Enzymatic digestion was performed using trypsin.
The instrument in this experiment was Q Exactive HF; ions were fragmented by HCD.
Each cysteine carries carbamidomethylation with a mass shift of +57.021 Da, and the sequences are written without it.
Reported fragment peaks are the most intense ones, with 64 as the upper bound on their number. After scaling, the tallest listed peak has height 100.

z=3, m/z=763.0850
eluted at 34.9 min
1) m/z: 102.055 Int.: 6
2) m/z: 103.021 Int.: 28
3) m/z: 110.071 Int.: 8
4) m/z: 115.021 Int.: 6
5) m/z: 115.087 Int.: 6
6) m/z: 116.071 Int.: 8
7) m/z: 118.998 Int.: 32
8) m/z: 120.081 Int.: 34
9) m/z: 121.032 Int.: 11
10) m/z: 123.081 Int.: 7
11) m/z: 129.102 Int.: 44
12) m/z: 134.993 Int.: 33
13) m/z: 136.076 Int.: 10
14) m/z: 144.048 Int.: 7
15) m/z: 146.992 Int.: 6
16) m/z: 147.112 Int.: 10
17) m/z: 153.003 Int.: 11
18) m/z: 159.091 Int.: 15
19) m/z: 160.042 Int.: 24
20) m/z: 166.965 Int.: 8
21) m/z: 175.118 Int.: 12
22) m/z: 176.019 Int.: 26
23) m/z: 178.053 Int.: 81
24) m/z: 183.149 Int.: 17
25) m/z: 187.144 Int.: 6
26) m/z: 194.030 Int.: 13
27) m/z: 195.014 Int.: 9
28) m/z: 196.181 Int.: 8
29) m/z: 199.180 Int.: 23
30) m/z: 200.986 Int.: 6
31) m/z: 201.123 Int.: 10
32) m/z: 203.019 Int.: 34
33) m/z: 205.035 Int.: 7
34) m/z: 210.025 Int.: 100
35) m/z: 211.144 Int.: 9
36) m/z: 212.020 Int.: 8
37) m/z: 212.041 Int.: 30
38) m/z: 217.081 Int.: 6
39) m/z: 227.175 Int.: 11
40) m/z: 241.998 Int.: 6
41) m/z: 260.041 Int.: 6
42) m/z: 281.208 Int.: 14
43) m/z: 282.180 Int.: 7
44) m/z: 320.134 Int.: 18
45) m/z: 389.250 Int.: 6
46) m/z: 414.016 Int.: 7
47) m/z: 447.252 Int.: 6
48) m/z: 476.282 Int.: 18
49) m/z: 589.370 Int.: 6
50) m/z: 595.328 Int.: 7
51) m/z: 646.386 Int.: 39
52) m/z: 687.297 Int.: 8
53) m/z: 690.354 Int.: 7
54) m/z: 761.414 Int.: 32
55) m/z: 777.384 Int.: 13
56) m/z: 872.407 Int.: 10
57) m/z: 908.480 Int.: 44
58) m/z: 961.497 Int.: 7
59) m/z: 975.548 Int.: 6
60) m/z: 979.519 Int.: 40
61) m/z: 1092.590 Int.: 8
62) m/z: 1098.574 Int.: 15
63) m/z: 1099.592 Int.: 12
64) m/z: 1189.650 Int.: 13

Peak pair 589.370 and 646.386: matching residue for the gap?
Measured gap 57.016 versus residue mass 57.021: a match to glycine (G).

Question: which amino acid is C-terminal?
Arginine, written R.

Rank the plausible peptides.
LLKGPPTFEDPLAFDGLSLTR
Confidence: almost certain
Also possible: none in contention

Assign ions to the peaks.
175.12 y1
389.25 y3
476.28 y4
589.37 y5
646.39 y6
761.41 y7
908.48 y8
979.52 y9
1092.59 y10
1189.65 y11
595.33 y11(2+)
227.18 b2
1098.57 b10
961.50 y9-H2O
199.18 a2
282.18 PLA internal
687.30 PPTFED internal
102.06 imm(E)
120.08 imm(F)

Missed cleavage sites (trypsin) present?
1 found, after K3.

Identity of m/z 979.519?
The peak at m/z 979.519 belongs to y9, i.e. the last 9 residues (AFDGLSLTR), charge 1+.

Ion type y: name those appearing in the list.
y1, y3, y4, y5, y6, y7, y8, y9, y10 and y11.

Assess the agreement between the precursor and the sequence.
Theoretical m/z = 763.0826, thus error = +3.1 ppm.